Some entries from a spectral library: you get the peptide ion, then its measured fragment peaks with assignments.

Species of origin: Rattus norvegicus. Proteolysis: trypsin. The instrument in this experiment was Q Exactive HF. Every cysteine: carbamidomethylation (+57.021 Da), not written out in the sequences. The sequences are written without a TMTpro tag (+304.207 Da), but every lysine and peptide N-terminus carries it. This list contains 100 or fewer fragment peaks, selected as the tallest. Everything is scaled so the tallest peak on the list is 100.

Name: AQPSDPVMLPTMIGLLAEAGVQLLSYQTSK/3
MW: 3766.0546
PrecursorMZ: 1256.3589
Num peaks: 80
138.05 10
144.07 1
168.07 4
181.10 2 internal PT-H2O
186.08 3
197.13 1 internal PV
199.11 2 internal PT
204.09 8
230.17 2
274.09 4
284.20 1 internal IGL
292.10 1
294.18 2 internal LPT-H2O
302.15 1 internal MIG
305.21 2 cleaved tag
312.14 3 internal PTM-H2O
312.19 1 internal LPT
328.17 1 internal PVM
330.15 3 internal PTM
348.26 2 a1
355.23 1 internal QLL
366.14 3
376.25 3 b1
388.29 1
415.24 2 internal MIGL
424.26 1
443.23 5 internal MLPT
451.32 8 y1
472.26 1
482.24 2
486.28 2
500.25 6
504.31 13 b2
538.35 11 y2
585.34 2
613.34 6 internal PTMIGL
639.40 14 y3
670.86 2
688.40 2 b4
698.43 1
708.41 1
726.42 3
740.36 1
744.38 1
749.45 1 y4-H2O
750.43 2 y4-NH3
767.46 14 y4
797.46 1
802.42 2
803.42 30 b5
857.46 1
862.96 1
900.47 7 b6
926.50 2
930.52 14 y5
971.55 2 a7
999.54 23 b7
999.55 9
1017.55 26 y6
1021.06 1
1130.58 29 b8
1130.64 7 y7
1131.57 7
1215.67 2 a9
1243.67 100 b9
1354.76 4 y9-NH3
1371.78 10 y9
1423.76 5 b11-H2O
1441.77 8 b11
1470.85 2 y10
1527.87 11 y11
1554.80 16 b12-H2O
1572.81 8 b12
1598.91 5 y12
1685.89 11 b13
1727.95 1 y13
1742.91 12 b14
1798.99 3 y14
1856.00 9 b15
1969.08 3 b16
Probability correct: 0.99

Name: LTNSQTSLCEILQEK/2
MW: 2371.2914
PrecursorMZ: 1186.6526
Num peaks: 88
138.05 1
230.17 9
232.18 2
233.18 5
290.08 1 internal CE
305.21 10 cleaved tag
388.29 3
390.30 7 a1
403.16 2 internal LCE
418.30 20 b1
450.32 1
451.32 20 y1
519.35 8 b2
562.35 2 y2-H2O
580.36 17 y2
605.39 1 a3
633.39 10 b3
690.41 3 y3-H2O
691.39 5 y3-NH3
692.43 2 a4
702.41 1 b4-H2O
707.42 1
708.42 21 y3
720.42 8 b4
737.45 2
820.49 4 a5
821.51 26 y4
830.47 2 b5-H2O
848.48 15 b5
921.53 2 a6
931.52 2 b6-H2O
934.59 9 y5
949.53 12 b6
1000.54 2
1008.56 2 a7
1017.55 4
1019.54 1 b7-NH3
1036.56 11 b7
1045.62 1 y6-H2O
1062.53 1
1063.63 7 y6
1121.65 3 a8
1131.63 9 b8-H2O
1149.64 11 b8
1206.64 1 y7-NH3
1218.66 2
1223.66 15 y7
1263.65 2
1281.68 2 a9
1309.67 8 b9
1336.75 6 y8
1346.71 2
1368.70 2
1393.69 1
1395.68 1
1410.72 3 a10
1420.70 1 b10-H2O
1421.69 2 b10-NH3
1423.78 9 y9
1438.72 19 b10
1505.79 1
1508.76 1
1523.81 2 a11
1524.83 8 y10
1533.79 1 b11-H2O
1534.78 2 b11-NH3
1551.80 16 b11
1647.86 1 b12-NH3
1652.88 2 y11
1664.89 10 b12
1681.91 1
1739.92 4 y12
1792.94 4 b13
1853.96 2 y13
1920.98 4
1936.99 1 y14-H2O
1954.00 3
2067.09 3
2140.13 1
2142.14 1
2194.14 2
2198.16 5
2211.16 13
2215.18 14
2327.28 2
2336.26 3
2354.28 26
2371.30 100
Probability correct: 0.99

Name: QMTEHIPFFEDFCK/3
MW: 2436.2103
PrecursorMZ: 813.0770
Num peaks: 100
110.07 70 imm(H)
120.08 9 imm(F)
136.08 2
159.09 2
217.13 15 internal PF-CO
221.10 2
223.16 2
230.17 7
232.18 2
233.18 3
245.13 14 internal PF
267.11 2 internal EH
267.15 2
277.12 2 internal FE
305.21 6 cleaved tag
323.23 3
388.29 3
392.15 3 internal FED
392.20 5 internal PFF
424.29 2
433.27 9 b1
440.28 3
451.32 24 y1
452.28 5
521.24 4 internal PFFE
523.32 5
540.28 2
564.31 10 b2
564.40 7
611.35 21 y2
621.34 1
622.39 6
636.27 7 internal PFFED
637.37 2 a3
647.35 7 b3-H2O
665.36 14 b3
677.49 4
682.39 2
735.47 2
750.38 2
755.34 2
758.42 20 y3
766.41 10 a4
771.33 3
776.39 8 b4-H2O
793.40 2
794.40 100 b4
850.50 8
856.42 2 y4-NH3
873.45 19 y4
885.46 1
887.48 2
903.47 39 a5
913.45 2
913.45 6 b5-H2O
931.46 100 b5
984.48 3 y5-H2O
994.56 3
1002.49 16 y5
1016.55 11 a6
1044.55 18 b6
1131.13 4
1132.64 2
1139.04 2
1139.64 10
1140.14 32
1141.65 18
1149.56 17 y6
1233.54 4
1237.55 5
1296.63 6 y7
1375.67 2 y8-H2O
1383.73 2
1393.68 40 y8
1427.78 2
1432.80 2
1576.81 2
1588.92 7
1600.79 2
1623.87 4
1679.80 1 b11
1703.94 3
1714.88 2
1733.93 5
1761.93 9
1817.03 3
1826.97 2
1830.98 2
1847.02 2
1874.01 6
1986.13 3
2116.14 1
2117.15 4
2123.15 4
2127.17 4
2129.17 2
2134.20 2
2206.24 2
2209.24 2
2437.41 39
Probability correct: 0.99